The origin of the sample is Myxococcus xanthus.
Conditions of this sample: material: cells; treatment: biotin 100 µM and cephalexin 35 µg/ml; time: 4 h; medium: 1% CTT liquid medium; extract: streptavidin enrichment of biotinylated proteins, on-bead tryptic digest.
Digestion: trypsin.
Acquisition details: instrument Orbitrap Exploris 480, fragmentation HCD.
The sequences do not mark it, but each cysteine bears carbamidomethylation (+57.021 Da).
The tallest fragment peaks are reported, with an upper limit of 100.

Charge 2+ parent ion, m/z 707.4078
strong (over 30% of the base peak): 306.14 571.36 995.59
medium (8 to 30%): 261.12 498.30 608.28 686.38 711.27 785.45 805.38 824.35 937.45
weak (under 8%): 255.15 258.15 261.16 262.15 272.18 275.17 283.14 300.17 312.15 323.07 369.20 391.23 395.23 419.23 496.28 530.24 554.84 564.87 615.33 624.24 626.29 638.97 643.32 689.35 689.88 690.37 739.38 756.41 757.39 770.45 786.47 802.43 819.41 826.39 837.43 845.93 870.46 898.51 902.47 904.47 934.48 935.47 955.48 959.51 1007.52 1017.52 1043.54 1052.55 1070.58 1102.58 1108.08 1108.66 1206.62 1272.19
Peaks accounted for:
262.15 → y2 +SR
571.36 → y5 +PLV
686.38 → y6 +D
785.45 → y7 +V
995.59 → y9 +PL
498.30 → y9^2+
554.84 → y10^2+ +L
306.14 → b3 +SAF
419.23 → b4 +L
391.23 → a4
Ranked matches:
#1 SAFLPLVDPLVSR - 99%
Mods: none; Molecular formula: C66H108N16O18; Calculated mass: 1412.8028 Da; Precursor mass error: -1.2 ppm; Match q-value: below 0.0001; Protein: Lantibiotic modification protein (MXAN_2857, Q1D8F5); Position in protein: 132-144; Residues whose order the peaks leave open: S1-F3, P5-L6, P9-V11, S12-R13